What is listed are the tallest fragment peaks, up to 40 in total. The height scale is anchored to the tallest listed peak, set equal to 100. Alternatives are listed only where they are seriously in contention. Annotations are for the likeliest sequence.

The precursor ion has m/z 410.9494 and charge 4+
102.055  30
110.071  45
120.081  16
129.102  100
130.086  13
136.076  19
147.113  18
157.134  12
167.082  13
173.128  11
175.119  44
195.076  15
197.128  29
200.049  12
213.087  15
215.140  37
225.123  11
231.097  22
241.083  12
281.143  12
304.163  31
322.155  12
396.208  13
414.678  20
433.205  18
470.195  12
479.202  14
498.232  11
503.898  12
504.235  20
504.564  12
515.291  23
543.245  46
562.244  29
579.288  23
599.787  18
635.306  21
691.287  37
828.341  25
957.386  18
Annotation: y1 175.119, y2 304.163, y3 433.205, y4 562.244, y5 691.287, y6 828.341, y6(2+) 414.678, y7 957.386, y7(2+) 479.202, y8(2+) 543.245, y9(2+) 599.787, y10(2+) 635.306, y7-H2O(2+) 470.195, b2-H2O 225.123, a2 215.140, imm. E 102.055, imm. H 110.071
ID: IEEAIKEHEEEER
Match confidence: firm, 99%
Elemental formula: C68H109N19O28
Calculated monoisotopic mass: 1639.7689 Da
Explained intensity: 50%
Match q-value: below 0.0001
Protein match: Hsp90 co-chaperone Cdc37 (DPMN_043865, A0A9D4D1X2)
Position in protein: 66-78
Neutral mass: 1639.768 Da
Residues whose order the peaks leave open: I1-E3

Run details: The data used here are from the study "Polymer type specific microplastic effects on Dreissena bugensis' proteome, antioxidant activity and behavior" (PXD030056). Sample: Dreissena rostriformis bugensis. The proteins were cleaved with trypsin. MS used: Q Exactive HF-X.